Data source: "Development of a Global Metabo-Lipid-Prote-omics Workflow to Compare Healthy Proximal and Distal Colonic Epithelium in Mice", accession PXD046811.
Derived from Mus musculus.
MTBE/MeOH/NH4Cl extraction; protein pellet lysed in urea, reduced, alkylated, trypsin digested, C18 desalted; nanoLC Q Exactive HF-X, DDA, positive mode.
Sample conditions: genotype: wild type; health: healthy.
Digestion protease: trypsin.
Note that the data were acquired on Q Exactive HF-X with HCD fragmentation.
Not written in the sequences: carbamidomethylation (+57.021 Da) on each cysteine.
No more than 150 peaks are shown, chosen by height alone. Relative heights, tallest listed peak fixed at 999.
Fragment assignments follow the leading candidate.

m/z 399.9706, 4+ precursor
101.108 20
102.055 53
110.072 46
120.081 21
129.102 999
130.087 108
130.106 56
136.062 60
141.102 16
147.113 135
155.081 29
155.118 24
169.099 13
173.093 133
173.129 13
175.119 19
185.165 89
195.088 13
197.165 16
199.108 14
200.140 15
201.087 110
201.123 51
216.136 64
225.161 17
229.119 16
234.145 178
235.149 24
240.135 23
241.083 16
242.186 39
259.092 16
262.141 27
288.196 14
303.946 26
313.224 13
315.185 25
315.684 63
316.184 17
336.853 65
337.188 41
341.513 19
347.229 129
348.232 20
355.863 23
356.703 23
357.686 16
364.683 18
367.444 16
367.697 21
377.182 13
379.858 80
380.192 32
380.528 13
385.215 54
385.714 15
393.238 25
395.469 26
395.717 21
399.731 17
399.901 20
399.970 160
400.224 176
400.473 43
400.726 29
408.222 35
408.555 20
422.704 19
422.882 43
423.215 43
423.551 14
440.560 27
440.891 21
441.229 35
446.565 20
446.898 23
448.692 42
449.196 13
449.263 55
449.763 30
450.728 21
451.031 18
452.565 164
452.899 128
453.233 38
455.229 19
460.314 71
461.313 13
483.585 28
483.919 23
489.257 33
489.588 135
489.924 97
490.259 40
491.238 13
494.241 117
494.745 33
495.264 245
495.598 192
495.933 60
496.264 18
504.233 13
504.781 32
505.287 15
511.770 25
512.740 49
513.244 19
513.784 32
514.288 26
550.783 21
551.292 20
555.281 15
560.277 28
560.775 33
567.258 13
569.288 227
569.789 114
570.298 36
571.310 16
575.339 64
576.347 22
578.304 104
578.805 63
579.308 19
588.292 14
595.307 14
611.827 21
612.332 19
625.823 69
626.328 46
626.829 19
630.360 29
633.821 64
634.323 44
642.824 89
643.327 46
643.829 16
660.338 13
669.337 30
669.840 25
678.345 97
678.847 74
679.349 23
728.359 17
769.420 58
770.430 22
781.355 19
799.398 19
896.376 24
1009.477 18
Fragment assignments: 101.11 -> imm K | 102.06 -> imm E | 110.07 -> imm H | 129.10 -> y1-H2O | 130.09 -> y1-NH3 | 130.11 -> y1-H2O isotope | 147.11 -> y1 | 173.09 -> int. AE-CO | 173.13 -> int. LS-CO | 195.09 -> int. GH | 200.14 -> int. KA | 201.09 -> int. AE | 201.12 -> int. LS | 216.14 -> y2-H2O | 225.16 -> b2-NH3 | 229.12 -> int. DL | 234.15 -> y2 | 235.15 -> y2 isotope | 241.08 -> int. EE-H2O | 242.19 -> b2 | 259.09 -> int. EE | 313.22 -> b3 | 341.51 -> b9+++ | 347.23 -> y3 | 348.23 -> y3 isotope | 356.70 -> y6++ | 379.86 -> b10+++ | 380.19 -> b10+++ isotope | 380.53 -> b10+++ 2nd isotope | 385.22 -> y7++ | 385.71 -> y7++ isotope | 395.47 -> precursor-H2O++++ | 395.72 -> precursor-NH3++++ | 399.97 -> precursor++++ | 400.22 -> precursor++++ isotope | 400.47 -> precursor++++ 2nd isotope | 400.73 -> precursor++++ 3rd isotope | 449.26 -> y8++ | 449.76 -> y8++ isotope | 452.57 -> y12+++ | 452.90 -> y12+++ isotope | 453.23 -> y12+++ 2nd isotope | 460.31 -> y4 | 461.31 -> y4 isotope | 495.26 -> y13+++ | 495.60 -> y13+++ isotope | 495.93 -> y13+++ 2nd isotope | 496.26 -> y13+++ 3rd isotope | 504.78 -> y9-H2O++ | 505.29 -> y9-H2O++ isotope | 511.77 -> b9++ | 513.78 -> y9++ | 514.29 -> y9++ isotope | 560.28 -> b10-H2O++ | 560.78 -> b10-H2O++ isotope | 571.31 -> b5 | 575.34 -> y5 | 576.35 -> y5 isotope | 578.30 -> y10++ | 578.81 -> y10++ isotope | 579.31 -> y10++ 2nd isotope | 625.82 -> b11++ | 626.33 -> b11++ isotope | 626.83 -> b11++ 2nd isotope | 633.82 -> y11-H2O++ | 634.32 -> y11-H2O++ isotope | 642.82 -> y11++ | 643.33 -> y11++ isotope | 643.83 -> y11++ 2nd isotope | 669.34 -> y12-H2O++ | 669.84 -> y12-H2O++ isotope | 678.35 -> y12++ | 678.85 -> y12++ isotope | 679.35 -> y12++ 2nd isotope | 769.42 -> y7 | 770.43 -> y7 isotope
First choice: LKAEEEKGHDLLSK
Match confidence: 99%
Elemental formula: C69H117N19O24
Calculated monoisotopic mass: 1595.8519 Da
Mass error: +0.9 ppm
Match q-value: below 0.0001
Protein match: Filamin A-interacting protein 1-like (Filip1l, Q6P6L0)
Position in protein: 569-582